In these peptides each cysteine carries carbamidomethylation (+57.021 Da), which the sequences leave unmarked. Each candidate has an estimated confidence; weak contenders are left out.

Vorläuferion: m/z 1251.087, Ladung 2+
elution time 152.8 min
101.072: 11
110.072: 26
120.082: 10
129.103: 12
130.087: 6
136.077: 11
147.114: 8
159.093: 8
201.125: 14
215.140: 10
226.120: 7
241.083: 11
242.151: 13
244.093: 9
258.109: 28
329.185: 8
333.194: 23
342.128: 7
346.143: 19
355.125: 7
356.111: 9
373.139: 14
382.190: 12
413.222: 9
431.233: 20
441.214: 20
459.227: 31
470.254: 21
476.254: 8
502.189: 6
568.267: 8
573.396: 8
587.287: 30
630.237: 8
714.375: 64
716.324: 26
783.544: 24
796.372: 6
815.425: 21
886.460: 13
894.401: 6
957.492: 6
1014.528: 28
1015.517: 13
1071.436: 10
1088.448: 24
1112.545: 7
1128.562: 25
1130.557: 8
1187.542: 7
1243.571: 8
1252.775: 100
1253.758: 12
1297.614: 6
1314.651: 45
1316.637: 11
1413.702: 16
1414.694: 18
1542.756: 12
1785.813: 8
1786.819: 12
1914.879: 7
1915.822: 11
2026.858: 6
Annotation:
y1 +K	147.114
y2 +W	333.194
y3 +H	470.254
y5 +PF	714.375
y6 +T	815.425
y7 +A	886.460
y8 +A	957.492
y9 +G	1014.528
y10 +N	1128.562
y11 +W	1314.651
y12 +V	1413.702
y13 +E	1542.756
y15 +DQ	1785.813
y16 +E	1914.879
b3 +(pyro)-QFS	346.143
b4 +L	459.227
b5 +Q	587.287
b6 +E	716.324
b9 +DQE	1088.448
b10 +V	1187.542
y1-H2O	129.103
y1-NH3	130.087
y11-NH3	1297.614
b4-H2O	441.214
b9-NH3	1071.436
a4	431.233
internal-SL	201.125
internal-LQ	242.151
internal-DQ	244.093
internal-QE	258.109
internal-SLQ	329.185
internal-QED-H2O	355.125
internal-QED	373.139
internal-PFH	382.190
internal-FSLQ	476.254
internal-PFHW	568.267
imm. Q	101.072
imm. H	110.072
imm. F	120.082
imm. W	159.093
y12 isotope	1414.694
y15 isotope	1786.819
Top hit: (pyro)-QFSLQEDQEVWNGAATPFHWK, 0.99
Elemental formula: C116H157N29O34
Theoretical neutral mass: 2500.1448 Da
Explained intensity: 71%
Backbone bonds with an ion: 16 of 20
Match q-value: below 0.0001
Protein: Peroxisomal catalase (CAT1, O13289)
Protein positions: 394-414
Species: Candida albicans
Residues the ladder does not order: Q1-S3, D7-Q8, P17-F18

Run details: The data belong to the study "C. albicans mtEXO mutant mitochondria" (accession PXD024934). Species of origin: Candida albicans. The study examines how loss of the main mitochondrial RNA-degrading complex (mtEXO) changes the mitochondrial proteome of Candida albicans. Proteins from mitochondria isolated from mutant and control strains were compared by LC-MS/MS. Sample details: material: isolated mitochondria; extract: FASP trypsin digest. enzyme=trypsin. Run on LTQ Orbitrap Elite, fragmented with HCD.